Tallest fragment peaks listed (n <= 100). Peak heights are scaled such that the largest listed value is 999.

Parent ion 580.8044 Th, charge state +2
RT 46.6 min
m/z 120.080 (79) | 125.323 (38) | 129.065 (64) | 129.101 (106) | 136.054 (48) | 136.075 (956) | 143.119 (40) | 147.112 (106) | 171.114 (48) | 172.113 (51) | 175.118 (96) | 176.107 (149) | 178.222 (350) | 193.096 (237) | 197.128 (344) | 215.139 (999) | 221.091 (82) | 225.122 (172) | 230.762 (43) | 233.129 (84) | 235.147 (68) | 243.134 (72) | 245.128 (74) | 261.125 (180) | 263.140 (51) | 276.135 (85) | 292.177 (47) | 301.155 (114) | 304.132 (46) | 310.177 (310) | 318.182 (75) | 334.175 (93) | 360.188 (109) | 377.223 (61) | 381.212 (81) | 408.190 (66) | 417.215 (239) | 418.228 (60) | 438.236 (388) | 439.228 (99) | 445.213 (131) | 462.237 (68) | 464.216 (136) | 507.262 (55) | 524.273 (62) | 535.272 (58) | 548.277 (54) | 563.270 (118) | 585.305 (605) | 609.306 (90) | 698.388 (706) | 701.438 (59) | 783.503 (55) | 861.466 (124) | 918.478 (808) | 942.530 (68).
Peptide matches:
#1 EIGYLFGAYK [99%]
Modifications: none; Theoretical neutral mass: 1159.5914 Da; Precursor error: +2.5 ppm; Share of listed intensity explained: 66%; Bond coverage: 8 of 9; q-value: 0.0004
Annotation: imm. F (120.080), int. GA (129.065), y1-H2O (129.101), imm. Y (136.075), int. IG-CO (143.119), y1 (147.112), int. IG (171.114), int. GY-CO (193.096), a2 (215.139), int. GY (221.091), b2-H2O (225.122), b2 (243.134), int. FGA (276.135), y2 (310.177), int. LFG (318.182), int. IGY (334.175), y3 (381.212), y4 (438.236), b4-H2O (445.213), y5 (585.305), y6 (698.388), y7 (861.466), y8 (918.478)

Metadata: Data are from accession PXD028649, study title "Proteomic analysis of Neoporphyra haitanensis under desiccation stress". Sample origin: Pyropia haitanensis. Sample details: material: thalli; treatment: desiccation to 5% relative water content. Peptides were produced with trypsin as the protease. Acquisition: HCD on Orbitrap Fusion Lumos.